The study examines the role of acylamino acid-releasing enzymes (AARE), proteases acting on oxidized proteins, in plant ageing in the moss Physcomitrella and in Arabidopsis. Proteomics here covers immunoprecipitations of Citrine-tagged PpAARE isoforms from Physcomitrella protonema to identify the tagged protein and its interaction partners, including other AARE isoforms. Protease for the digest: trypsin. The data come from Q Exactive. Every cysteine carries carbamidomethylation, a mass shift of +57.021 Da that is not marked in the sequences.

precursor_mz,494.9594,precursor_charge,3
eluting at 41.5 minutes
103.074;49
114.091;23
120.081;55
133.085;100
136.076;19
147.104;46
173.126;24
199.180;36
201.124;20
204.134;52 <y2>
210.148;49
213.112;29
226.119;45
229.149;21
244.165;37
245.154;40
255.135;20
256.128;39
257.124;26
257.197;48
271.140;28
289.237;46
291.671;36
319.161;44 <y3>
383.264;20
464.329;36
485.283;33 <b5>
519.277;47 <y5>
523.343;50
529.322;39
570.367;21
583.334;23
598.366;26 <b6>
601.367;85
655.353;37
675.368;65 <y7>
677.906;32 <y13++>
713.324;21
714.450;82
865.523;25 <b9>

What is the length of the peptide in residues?
The peptide is 15 residues long.

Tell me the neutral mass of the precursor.
The m/z less the proton mass (1.00728), all multiplied by 3, is 1481.856 Da.

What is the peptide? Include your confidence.
GASIRIPLGVSLDGK (confidence 99%)

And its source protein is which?
glutamine synthetase (LOC112273274, A0A2K1IW52, Physcomitrium patens), residues 384 to 398.